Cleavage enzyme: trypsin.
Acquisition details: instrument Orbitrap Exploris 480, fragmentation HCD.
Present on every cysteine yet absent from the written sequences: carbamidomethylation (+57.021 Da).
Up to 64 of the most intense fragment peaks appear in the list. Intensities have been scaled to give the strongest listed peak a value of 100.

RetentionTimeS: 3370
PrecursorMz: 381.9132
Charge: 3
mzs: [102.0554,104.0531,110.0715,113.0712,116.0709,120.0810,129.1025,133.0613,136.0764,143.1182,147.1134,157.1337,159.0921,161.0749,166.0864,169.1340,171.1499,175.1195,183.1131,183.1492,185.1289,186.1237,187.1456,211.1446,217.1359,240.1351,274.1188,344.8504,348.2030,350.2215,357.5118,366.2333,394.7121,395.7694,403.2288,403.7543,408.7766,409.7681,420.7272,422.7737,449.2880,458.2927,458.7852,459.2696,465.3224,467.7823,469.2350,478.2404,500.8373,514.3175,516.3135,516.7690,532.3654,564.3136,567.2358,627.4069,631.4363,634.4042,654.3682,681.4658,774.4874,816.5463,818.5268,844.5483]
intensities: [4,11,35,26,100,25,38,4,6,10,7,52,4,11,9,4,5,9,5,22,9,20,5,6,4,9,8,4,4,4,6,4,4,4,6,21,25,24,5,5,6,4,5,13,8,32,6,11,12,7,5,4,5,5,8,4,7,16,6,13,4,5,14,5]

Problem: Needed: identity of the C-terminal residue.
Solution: Proline, symbol P.

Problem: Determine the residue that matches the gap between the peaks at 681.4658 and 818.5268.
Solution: The match is histidine (H): gap 137.0610, residue mass 137.0589.

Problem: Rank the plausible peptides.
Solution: {"AIGKVVIHPIP": "98%"}

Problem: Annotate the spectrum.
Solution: 110.0715: immonium H, 116.0709: y1, 157.1337: a2, 185.1289: b2, 211.1446: y2-H2O, 348.2030: internal IHP, 350.2215: internal VIH, 409.7681: b8²⁺, 449.2880: b9-H2O²⁺, 458.2927: b9²⁺, 681.4658: b7, 774.4874: y7, 818.5268: b8

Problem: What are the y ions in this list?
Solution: y1 and y7.

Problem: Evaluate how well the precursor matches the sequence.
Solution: Calculated m/z 381.9131 implies an error of +0.2 ppm.

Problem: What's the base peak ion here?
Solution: The signal at m/z 116.0709 corresponds to y1, namely the last residue (P), charge 1+.